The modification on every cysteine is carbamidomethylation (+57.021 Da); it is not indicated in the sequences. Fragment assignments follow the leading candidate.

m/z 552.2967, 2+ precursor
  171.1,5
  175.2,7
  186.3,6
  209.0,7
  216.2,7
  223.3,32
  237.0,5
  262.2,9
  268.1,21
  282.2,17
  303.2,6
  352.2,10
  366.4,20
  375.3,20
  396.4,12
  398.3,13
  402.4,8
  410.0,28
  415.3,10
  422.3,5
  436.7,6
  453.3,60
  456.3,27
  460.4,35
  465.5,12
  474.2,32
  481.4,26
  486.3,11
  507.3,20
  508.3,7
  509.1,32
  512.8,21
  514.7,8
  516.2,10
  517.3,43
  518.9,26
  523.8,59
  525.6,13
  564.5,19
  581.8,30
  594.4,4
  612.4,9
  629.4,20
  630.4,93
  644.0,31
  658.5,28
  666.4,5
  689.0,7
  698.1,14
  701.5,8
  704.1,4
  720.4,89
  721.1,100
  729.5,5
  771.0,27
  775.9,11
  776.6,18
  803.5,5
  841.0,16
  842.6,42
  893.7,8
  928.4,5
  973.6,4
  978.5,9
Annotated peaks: 175.2 = y1 | 262.2 = y2 | 517.3 = y5 | 630.4 = y6 | 474.2 = b4 | 658.5 = b6 | 842.6 = b8 | 612.4 = y6-H2O | 456.3 = b4-H2O | 375.3 = y3 or b3
Best candidate: [Formyl]-MNTVIAALSR (fairly confident)
Calculated mass: 1102.5805 Da; Mass error: -1.5 ppm; Cleavages seen: 5 of 9; Species: Homo sapiens; Precursor neutral mass: 1102.579 Da; Order not fixed by the main ion series: M1-V4, A7-L8

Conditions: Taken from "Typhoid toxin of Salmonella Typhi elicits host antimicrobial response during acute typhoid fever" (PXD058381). Sample from Homo sapiens. Plasma proteomics of human participants challenged with wild-type toxigenic or toxin-negative Salmonella Typhi, compared with uninfected baseline samples. The study asks which host proteins are released in response to typhoid toxin during bacteraemia. Sample details: material: blood plasma, immunodepleted of 14 abundant proteins. The protein sample was treated with trypsin for digestion. The instrument in this experiment was LTQ Orbitrap Elite; ions were fragmented by CID. Low-resolution MS/MS; allow 0.5 m/z on fragment masses.